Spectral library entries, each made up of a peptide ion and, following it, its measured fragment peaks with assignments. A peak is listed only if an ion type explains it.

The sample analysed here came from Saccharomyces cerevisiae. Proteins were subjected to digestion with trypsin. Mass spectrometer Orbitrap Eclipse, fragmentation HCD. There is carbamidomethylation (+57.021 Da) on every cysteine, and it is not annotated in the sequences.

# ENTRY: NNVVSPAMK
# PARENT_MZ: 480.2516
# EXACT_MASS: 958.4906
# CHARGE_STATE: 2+
n mass I ion
1 229.092 839 b2
2 328.161 328 b3
3 446.242 683 y4
4 533.275 542 y5
5 632.342 1000 y6
6 731.406 434 y7
//
Conf.: 0.99